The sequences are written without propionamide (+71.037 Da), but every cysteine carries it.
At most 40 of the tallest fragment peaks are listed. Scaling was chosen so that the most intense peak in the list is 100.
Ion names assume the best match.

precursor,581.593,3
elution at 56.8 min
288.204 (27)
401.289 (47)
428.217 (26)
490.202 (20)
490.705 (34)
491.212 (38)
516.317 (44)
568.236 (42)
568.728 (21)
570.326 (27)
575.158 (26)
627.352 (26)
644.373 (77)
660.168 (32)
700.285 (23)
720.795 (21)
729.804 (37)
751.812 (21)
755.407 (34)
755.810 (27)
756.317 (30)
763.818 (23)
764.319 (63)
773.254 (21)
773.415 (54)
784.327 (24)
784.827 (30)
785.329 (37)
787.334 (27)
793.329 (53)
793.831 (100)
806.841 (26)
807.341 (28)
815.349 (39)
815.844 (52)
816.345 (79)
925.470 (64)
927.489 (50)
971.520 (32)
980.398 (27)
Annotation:
| m/z | ion |
|---|---|
| 288.204 | y_2 |
| 401.289 | y_3 |
| 516.317 | y_4 |
| 644.373 | y_5 |
| 773.415 | y_6 |
| 971.520 | y_8 |
| 815.349 | y_14^2+ |
| 627.352 | y_5-17 |
| 755.407 | y_6-18 |
| 815.844 | y_14^2+ isotope |
| 816.345 | y_14^2+ 2nd isotope |
Putative peptide: IGAADYQPTEQDILR, carrying an iron(III) ion in place of three protons (+52.911 Da) at an undetermined site, probability 0.90
Organism: Homo sapiens | Observed mass: 1741.757 Da

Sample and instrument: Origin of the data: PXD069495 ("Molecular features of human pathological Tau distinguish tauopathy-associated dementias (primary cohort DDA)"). Derived from Homo sapiens. The sample: material: cerebral cortex; clinical group: Alzheimer disease; extract: sarkosyl-insoluble fraction. The enzyme used for digestion was trypsin. Instrument of acquisition: timsTOF Pro.